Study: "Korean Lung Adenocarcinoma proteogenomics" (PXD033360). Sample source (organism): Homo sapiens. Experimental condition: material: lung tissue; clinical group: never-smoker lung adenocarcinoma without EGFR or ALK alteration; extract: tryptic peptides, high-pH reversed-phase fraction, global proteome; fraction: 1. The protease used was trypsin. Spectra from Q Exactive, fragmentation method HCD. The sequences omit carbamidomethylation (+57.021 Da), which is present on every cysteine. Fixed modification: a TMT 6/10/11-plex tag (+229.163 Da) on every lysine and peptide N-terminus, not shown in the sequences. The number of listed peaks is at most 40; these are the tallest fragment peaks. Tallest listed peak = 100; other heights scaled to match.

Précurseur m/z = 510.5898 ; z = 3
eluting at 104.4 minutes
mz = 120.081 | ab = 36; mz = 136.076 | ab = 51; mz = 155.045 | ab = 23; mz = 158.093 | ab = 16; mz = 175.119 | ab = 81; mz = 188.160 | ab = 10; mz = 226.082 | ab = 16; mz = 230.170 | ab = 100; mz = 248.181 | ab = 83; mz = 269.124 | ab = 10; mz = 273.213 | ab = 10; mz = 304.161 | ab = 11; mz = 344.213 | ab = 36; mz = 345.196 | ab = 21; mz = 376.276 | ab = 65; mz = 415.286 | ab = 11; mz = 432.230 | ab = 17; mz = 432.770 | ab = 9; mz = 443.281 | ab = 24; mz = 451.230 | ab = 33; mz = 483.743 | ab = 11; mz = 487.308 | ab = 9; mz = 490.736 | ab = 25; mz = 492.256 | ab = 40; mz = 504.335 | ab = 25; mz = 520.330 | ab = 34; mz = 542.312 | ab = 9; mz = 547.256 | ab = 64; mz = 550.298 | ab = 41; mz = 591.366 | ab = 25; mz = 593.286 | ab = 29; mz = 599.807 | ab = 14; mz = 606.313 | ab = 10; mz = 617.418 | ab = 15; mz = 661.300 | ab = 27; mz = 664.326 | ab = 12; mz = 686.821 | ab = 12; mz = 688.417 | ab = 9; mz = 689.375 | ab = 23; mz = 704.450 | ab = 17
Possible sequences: {"DSDNYRVFER": "high, 99%"}
Modified residues: only the fixed ones
Elemental formula: C63[13C]4H101N18[15N]O22
Mass error: +0.2 ppm
Bond coverage: 8 of 9
Residues whose order the peaks leave open: Y5-R6
Labelled peaks: {"120.081": "immonium F", "136.076": "immonium Y", "158.093": "y1-NH3", "175.119": "y1", "230.170": "cleaved tag", "304.161": "y2", "345.196": "b1", "432.230": "b2", "451.230": "y3", "483.743": "y7-NH3++", "490.736": "b6++", "492.256": "y7++", "547.256": "b3", "550.298": "y4", "593.286": "y9++", "661.300": "b4", "689.375": "y5-NH3"}
Further peaks fit a co-eluting peptide: M[Oxidation]QTFSPAGSK, charge 3, m/z 509.95; its peaks: y1 376.276, y3 520.330, y4 591.366, b3 606.313, y5 688.417